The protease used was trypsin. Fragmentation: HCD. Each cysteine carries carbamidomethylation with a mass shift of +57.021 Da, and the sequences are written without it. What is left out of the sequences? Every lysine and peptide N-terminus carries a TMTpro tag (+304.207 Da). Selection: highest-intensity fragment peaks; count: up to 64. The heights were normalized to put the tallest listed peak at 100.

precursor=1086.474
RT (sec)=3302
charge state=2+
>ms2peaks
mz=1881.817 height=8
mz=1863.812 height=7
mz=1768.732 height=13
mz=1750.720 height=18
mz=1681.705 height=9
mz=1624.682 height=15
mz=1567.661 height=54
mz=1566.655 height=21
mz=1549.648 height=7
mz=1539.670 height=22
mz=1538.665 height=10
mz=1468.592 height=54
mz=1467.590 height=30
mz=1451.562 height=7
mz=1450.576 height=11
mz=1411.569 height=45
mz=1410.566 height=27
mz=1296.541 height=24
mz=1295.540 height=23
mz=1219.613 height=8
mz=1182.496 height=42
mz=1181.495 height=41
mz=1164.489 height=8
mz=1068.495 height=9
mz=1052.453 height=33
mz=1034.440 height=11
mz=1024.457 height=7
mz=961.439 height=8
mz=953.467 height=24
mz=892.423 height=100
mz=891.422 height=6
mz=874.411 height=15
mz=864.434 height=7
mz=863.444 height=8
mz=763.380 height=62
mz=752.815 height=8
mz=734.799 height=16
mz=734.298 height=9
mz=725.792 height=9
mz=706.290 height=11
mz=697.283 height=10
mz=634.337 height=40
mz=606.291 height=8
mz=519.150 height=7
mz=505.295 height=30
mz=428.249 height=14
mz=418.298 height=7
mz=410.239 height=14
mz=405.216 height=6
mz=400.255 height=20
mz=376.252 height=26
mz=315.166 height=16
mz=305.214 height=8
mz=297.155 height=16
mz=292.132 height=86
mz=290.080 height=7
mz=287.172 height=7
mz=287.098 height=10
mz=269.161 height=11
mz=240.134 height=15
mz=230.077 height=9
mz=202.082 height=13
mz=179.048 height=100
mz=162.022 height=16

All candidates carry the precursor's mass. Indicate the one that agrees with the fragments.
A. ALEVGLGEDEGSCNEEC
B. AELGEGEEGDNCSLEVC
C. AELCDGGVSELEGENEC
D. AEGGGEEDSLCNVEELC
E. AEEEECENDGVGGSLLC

The answer is E.

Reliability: 99%
Peak labels: y_1+ = 179.048, int(GGS) = 202.082, int(ND) = 230.077, int(NDG) = 287.098, int(EC) = 290.080, y_2+ = 292.132, tag ion = 305.214, int(GGSL) = 315.166, b_1+ = 376.252, y_3+ = 405.216, b_2+ = 505.295, int(CEND) = 519.150, y_6+ = 606.291, b_3+ = 634.337, b_4+ = 763.380, a_5+ = 864.434, b_5-H2O+ = 874.411, b_5+ = 892.423, a_6+ = 1024.457, b_6-H2O+ = 1034.440, b_6+ = 1052.453, b_7+ = 1181.495, b_7+ isotope = 1182.496, b_8+ = 1295.540, b_8+ isotope = 1296.541, b_9+ = 1410.566, b_9+ isotope = 1411.569, b_10+ = 1467.590, a_11+ = 1538.665, b_11+ = 1566.655